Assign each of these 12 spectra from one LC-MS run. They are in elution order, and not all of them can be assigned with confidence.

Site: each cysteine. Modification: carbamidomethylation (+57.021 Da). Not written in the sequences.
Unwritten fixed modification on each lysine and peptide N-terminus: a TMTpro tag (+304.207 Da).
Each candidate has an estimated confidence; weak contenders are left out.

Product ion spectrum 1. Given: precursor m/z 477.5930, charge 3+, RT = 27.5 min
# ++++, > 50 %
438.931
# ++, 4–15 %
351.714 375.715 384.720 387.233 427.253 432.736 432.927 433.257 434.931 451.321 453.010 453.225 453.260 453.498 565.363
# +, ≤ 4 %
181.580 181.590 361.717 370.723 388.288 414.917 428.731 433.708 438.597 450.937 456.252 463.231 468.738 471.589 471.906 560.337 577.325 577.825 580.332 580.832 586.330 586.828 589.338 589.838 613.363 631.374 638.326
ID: VSS[Phospho]AHNK, probability 50%; alternatively VS[Phospho]SAHNK, probability 45%
Protein match: Nuclear polyadenylated RNA-binding protein NAB2, putative (PF3D7_0623100, C6KT67)
Peak identities (first sequence): 451.321 -> y1 | 565.363 -> y2 | 351.714 -> y3^2+ | 387.233 -> y4^2+ | 433.708 -> b5^2+ | 560.337 -> b3-98 | 631.374 -> b4-98 | 384.720 -> b5-98^2+ | 471.589 -> precursor-18^3+

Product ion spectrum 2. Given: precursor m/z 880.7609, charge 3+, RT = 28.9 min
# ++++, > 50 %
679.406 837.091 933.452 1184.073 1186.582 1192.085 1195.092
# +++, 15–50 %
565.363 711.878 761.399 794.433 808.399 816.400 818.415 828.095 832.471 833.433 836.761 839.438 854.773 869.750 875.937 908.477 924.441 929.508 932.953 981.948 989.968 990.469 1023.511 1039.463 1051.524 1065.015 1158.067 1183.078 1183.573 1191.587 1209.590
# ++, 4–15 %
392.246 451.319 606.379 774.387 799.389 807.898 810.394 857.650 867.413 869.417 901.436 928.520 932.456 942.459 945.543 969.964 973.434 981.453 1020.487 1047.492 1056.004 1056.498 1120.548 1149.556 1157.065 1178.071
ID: SLTHANS[Phospho]RTHENNDNNK, probability 55%; alternatively SLTHANSRT[Phospho]HENNDNNK, probability 30%
Protein match: Protein CINCH (PF3D7_0407800, Q9U0K8)
Peak identities (first sequence): 451.319 -> y1 | 565.363 -> y2 | 679.406 -> y3 | 794.433 -> y4 | 908.477 -> y5 | 392.246 -> b1 | 606.379 -> b3 | 928.520 -> b6 | 981.453 -> b14^2+ | 807.898 -> y11-98^2+ | 932.456 -> b14-98^2+ | 981.948 -> b14^2+ isotope

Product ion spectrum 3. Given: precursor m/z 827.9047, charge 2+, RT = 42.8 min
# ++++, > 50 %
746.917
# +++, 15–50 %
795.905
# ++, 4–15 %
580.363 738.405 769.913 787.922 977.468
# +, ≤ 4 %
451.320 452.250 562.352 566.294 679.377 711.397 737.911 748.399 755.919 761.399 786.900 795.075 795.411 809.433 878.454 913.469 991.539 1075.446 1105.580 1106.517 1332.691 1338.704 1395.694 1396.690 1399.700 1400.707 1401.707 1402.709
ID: M[Oxidation]NLS[Phospho]NDEK, probability 99%
Modified residues: oxidation on M1 and phosphorylation on S4; Protein match: Protein DOP1 homolog PFC0245c (PFC0245c, O97239)
Peak identities: 451.320 -> y1 | 580.363 -> y2 | 809.433 -> y4 | 452.250 -> b1 | 566.294 -> b2 | 679.377 -> b3 | 1075.446 -> b6 | 562.352 -> y2-18 | 878.454 -> y5-98 | 991.539 -> y6-98 | 1105.580 -> y7-98 | 748.399 -> b4-98 | 977.468 -> b6-98 | 1106.517 -> b7-98 | 795.905 -> precursor-64^2+

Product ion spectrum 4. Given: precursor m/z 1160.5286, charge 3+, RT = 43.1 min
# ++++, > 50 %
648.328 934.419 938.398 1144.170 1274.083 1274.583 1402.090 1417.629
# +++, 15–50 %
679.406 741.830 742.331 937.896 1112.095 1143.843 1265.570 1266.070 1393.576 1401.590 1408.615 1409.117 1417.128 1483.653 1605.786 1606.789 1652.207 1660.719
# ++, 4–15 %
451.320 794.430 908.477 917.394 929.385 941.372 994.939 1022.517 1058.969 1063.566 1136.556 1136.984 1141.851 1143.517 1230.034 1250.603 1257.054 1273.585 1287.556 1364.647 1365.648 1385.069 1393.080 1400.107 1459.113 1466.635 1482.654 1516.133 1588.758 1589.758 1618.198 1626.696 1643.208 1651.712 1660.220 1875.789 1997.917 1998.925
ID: NNDGNDNRYDYNDLQNNNNNDNNK, probability 99%
Modified residues: only the fixed ones; Protein match: Uncharacterized membrane protein (PF07_0086, Q8IBP1)
Peak identities: 451.320 -> y1 | 679.406 -> y3 | 794.430 -> y4 | 908.477 -> y5 | 1022.517 -> y6 | 1136.556 -> y7 | 1250.603 -> y8 | 1364.647 -> y9 | 1605.786 -> y11 | 1997.917 -> y14 | 1273.585 -> y18^2+ | 648.328 -> b3 | 934.419 -> b6 | 1482.654 -> b10 | 741.830 -> b10^2+ | 937.896 -> b13^2+ | 1588.758 -> y11-17 | 917.394 -> b6-17 | 929.385 -> b13-17^2+ | 742.331 -> b10^2+ isotope | 1365.648 -> y9 isotope | 1483.653 -> b10 isotope | 1589.758 -> y11-17 isotope | 1606.789 -> y11 isotope | 1998.925 -> y14 isotope

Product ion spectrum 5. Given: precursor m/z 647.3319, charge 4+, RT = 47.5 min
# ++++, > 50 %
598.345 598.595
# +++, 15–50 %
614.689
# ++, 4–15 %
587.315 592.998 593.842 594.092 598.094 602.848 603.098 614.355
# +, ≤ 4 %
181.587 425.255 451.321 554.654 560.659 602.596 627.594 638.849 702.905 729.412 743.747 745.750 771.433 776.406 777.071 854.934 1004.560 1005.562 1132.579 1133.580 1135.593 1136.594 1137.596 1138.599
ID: HS[Phospho]RIS[Phospho]HKQDDYK, probability 90%
Modified residues: phosphorylation on S2 and phosphorylation on S5; Protein match: peptidylprolyl isomerase (PF3D7_0812500, Q8IAW1)
Peak identities: 451.321 -> y1 | 729.412 -> y3 | 702.905 -> y6^2+ | 771.433 -> y7^2+ | 854.934 -> y8^2+

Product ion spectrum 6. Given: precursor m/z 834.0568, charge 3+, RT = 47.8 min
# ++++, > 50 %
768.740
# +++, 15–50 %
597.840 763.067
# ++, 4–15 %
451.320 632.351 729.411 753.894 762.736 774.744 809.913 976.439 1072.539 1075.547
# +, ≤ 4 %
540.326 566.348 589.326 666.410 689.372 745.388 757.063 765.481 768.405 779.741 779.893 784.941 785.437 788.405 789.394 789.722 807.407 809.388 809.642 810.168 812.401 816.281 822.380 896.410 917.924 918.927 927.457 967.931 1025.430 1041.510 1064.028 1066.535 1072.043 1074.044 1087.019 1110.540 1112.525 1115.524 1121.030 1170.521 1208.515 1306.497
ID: NNKNDS[Phospho]NES[Phospho]YDK, probability 95%
Modified residues: phosphorylation on S6 and phosphorylation on S9; Protein match: Serine/threonine protein kinase, putative (PF3D7_1148000, Q8IHP1)
Peak identities: 451.320 -> y1 | 566.348 -> y2 | 729.411 -> y3 | 896.410 -> y4 | 1306.497 -> y7 | 540.326 -> b4^2+ | 597.840 -> b5^2+ | 1025.430 -> b11^2+ | 1041.510 -> y6-98 | 1208.515 -> y7-98 | 589.326 -> b5-17^2+ | 632.351 -> b6-98^2+ | 689.372 -> b7-98^2+ | 753.894 -> b8-98^2+ | 918.927 -> b10-98^2+ | 976.439 -> b11-98^2+

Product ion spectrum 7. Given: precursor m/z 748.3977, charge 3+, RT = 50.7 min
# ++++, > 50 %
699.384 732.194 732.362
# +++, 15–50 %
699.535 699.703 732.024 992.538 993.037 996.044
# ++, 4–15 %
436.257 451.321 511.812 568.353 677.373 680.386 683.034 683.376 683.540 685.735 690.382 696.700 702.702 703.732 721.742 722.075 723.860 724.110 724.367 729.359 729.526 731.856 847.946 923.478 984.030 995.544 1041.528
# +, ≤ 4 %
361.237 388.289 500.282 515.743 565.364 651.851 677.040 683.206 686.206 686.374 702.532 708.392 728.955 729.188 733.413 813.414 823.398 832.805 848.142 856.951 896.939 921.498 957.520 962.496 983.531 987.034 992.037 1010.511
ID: SKES[Phospho]LSGGENDK, probability 80%; alternatively S[Phospho]KESLSGGENDK, probability 10%
Peak identities (first sequence): 451.321 -> y1 | 680.386 -> y3 | 923.478 -> y6 | 1010.511 -> y7 | 896.939 -> b11^2+ | 511.812 -> b4-98^2+ | 568.353 -> b5-98^2+ | 651.851 -> b6-18^2+ | 733.413 -> b9-98^2+ | 847.946 -> b11-98^2+

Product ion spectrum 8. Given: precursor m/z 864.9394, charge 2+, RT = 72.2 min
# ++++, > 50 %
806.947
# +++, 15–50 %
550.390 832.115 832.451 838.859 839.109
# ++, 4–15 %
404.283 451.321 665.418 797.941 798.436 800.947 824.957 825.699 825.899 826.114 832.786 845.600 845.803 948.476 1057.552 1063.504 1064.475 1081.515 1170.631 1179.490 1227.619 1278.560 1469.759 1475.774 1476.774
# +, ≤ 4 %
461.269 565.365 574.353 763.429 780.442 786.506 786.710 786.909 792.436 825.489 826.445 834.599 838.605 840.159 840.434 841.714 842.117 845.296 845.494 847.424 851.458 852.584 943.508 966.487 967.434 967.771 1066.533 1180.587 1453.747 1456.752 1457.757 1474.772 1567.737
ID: SS[Phospho]INYDDVK, probability 55%; alternatively S[Phospho]SINYDDVK, probability 40%
Protein match: Protein serine/threonine kinase-1 (PF3D7_1445400, Q8IL19)
Peak identities (first sequence): 451.321 -> y1 | 550.390 -> y2 | 665.418 -> y3 | 780.442 -> y4 | 943.508 -> y5 | 1057.552 -> y6 | 1170.631 -> y7 | 1064.475 -> b6 | 1179.490 -> b7 | 1278.560 -> b8 | 461.269 -> b2-98 | 574.353 -> b3-98 | 851.458 -> b5-98 | 966.487 -> b6-98 | 1081.515 -> b7-98 | 1180.587 -> b8-98

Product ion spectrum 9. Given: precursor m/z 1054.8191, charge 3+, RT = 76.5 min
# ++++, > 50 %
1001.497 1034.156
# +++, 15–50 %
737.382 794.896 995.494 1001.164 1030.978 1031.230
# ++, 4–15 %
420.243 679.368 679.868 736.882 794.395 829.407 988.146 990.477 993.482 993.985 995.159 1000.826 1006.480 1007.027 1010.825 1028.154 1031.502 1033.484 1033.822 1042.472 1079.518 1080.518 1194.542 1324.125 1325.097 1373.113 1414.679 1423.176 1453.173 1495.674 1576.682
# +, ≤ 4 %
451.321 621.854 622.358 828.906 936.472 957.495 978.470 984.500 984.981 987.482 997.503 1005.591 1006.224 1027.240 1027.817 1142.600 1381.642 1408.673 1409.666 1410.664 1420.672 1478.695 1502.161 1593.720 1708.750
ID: DNFKEDDDS[Phospho]TLDTSNNVM[Oxidation]LER, probability 90%
Modified residues: phosphorylation on S9 and oxidation on M18; Protein match: Palmitoyltransferase (PF3D7_0528400, Q8I3I3)
Peak identities: 978.470 -> y8 | 1079.518 -> y9 | 1194.542 -> y10 | 1408.673 -> y12 | 420.243 -> b1 | 621.854 -> b5^2+ | 679.368 -> b6^2+ | 736.882 -> b7^2+ | 794.395 -> b8^2+ | 1042.472 -> b12^2+ | 828.906 -> b9-98^2+ | 993.482 -> b12-98^2+ | 1033.484 -> precursor-64^3+ | 622.358 -> b5^2+ isotope | 679.868 -> b6^2+ isotope | 737.382 -> b7^2+ isotope | 794.896 -> b8^2+ isotope | 993.985 -> b12-98^2+ isotope | 1033.822 -> precursor-64^3+ isotope | 1080.518 -> y9 isotope | 1409.666 -> y12 isotope | 1410.664 -> y12 2nd isotope

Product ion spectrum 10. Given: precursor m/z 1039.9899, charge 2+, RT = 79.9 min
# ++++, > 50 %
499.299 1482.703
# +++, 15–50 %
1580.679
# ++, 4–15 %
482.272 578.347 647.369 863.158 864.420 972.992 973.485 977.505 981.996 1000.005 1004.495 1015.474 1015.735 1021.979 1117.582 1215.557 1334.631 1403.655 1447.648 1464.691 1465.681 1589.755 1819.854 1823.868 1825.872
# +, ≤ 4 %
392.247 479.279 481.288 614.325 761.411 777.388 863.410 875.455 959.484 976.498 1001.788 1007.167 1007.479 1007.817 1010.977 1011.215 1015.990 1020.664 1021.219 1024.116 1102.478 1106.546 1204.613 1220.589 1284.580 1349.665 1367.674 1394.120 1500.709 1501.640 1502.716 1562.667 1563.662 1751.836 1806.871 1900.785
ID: SSVS[Phospho]NNELSYDPINR, probability 99%
Modified residues: phosphorylation on S4; Protein match: Uncharacterized protein (PF3D7_0522100, Q8I3P2)
Peak identities: 499.299 -> y4 | 614.325 -> y5 | 777.388 -> y6 | 864.420 -> y7 | 977.505 -> y8 | 1106.546 -> y9 | 1220.589 -> y10 | 1334.631 -> y11 | 1501.640 -> y12 | 392.247 -> b1 | 479.279 -> b2 | 578.347 -> b3 | 1102.478 -> b7 | 1215.557 -> b8 | 1580.679 -> b11 | 481.288 -> y4-18 | 482.272 -> y4-17 | 1403.655 -> y12-98 | 1502.716 -> y13-98 | 1589.755 -> y14-98 | 647.369 -> b4-98 | 761.411 -> b5-98 | 875.455 -> b6-98 | 1004.495 -> b7-98 | 1117.582 -> b8-98 | 1204.613 -> b9-98 | 1284.580 -> b9-18 | 1367.674 -> b10-98 | 1447.648 -> b10-18 | 1482.703 -> b11-98 | 1562.667 -> b11-18 | 1563.662 -> b11-17 | 1806.871 -> b14-98

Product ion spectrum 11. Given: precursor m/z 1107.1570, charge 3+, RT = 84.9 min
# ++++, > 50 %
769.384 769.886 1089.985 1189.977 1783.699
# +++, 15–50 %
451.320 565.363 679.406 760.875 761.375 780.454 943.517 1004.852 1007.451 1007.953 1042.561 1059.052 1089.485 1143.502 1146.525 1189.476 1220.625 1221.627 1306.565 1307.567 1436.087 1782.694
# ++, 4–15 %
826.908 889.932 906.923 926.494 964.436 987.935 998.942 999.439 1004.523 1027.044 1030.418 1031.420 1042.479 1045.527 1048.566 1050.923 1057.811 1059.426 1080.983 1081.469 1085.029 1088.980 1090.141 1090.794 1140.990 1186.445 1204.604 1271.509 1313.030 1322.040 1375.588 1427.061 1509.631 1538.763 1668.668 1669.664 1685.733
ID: NNSS[Phospho]NEIYSDCNPGYNYYTNNK, probability 50%; alternatively NNS[Phospho]SNEIYSDCNPGYNYYTNNK, probability 50%
Protein match: Alpha/beta hydrolase, putative (PF3D7_0403800, Q8I1Z1)
Peak identities (first sequence): 451.320 -> y1 | 565.363 -> y2 | 679.406 -> y3 | 780.454 -> y4 | 943.517 -> y5 | 1220.625 -> y7 | 769.384 -> y10^2+ | 1007.451 -> y14^2+ | 1088.980 -> y15^2+ | 1030.418 -> b6 | 1143.502 -> b7 | 1306.565 -> b8 | 1668.668 -> b11 | 1782.694 -> b12 | 926.494 -> y5-17 | 760.875 -> y10-17^2+ | 998.942 -> y14-17^2+ | 1045.527 -> b7-98 | 1375.588 -> b9-18 | 761.375 -> y10-17^2+ isotope | 769.886 -> y10^2+ isotope | 999.439 -> y14-17^2+ isotope | 1007.953 -> y14^2+ isotope | 1031.420 -> b6 isotope | 1221.627 -> y7 isotope | 1307.567 -> b8 isotope | 1669.664 -> b11 isotope

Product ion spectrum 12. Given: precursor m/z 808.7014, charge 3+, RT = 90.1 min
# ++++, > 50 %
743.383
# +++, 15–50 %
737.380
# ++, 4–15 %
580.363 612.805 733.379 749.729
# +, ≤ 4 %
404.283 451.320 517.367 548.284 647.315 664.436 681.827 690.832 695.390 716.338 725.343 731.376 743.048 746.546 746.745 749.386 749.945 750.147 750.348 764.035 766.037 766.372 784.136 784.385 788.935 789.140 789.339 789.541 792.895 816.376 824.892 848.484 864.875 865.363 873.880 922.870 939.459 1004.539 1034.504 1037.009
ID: VLFDS[Phospho]SS[Phospho]EREDDEK, probability 90%; alternatively VLFDS[Phospho]S[Phospho]SEREDDEK, probability 5%
Modified residues: phosphorylation on S5 and phosphorylation on S7; Protein match: ATP-dependent RNA helicase DDX60, putative (PF3D7_0903400, Q8I3B4)
Peak identities (first sequence): 451.320 -> y1 | 580.363 -> y2 | 695.390 -> y3 | 939.459 -> y5 | 548.284 -> y6^2+ | 612.805 -> y7^2+ | 404.283 -> b1 | 517.367 -> b2 | 664.436 -> b3 | 865.363 -> b11^2+ | 922.870 -> b12^2+ | 647.315 -> y8-98^2+ | 690.832 -> y9-98^2+ | 848.484 -> b5-98 | 873.880 -> b12-98^2+

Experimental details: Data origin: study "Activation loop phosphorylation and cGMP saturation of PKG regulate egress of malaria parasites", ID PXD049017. Sample origin: Plasmodium falciparum 3D7. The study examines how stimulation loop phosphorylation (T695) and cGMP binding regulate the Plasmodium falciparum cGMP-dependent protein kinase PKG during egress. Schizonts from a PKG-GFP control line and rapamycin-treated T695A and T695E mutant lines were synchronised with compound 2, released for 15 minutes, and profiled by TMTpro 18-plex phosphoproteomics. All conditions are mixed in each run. Recorded for this sample: strain: 3D7; material: schizonts; treatment: compound 2 for 2 h then washout for 15 min; extract: phosphopeptides (SMOAC TiO2 and Fe-NTA), high pH reversed-phase fraction; tmt mix: PKG-GFP control, pkg T695A and pkg T695E lines (rapamycin treated), 3 biological x 2 technical replicates; fraction: 4. Peptides were generated by digestion with trypsin. The mass spectrometer used was Orbitrap Eclipse, with CID as the fragmentation method.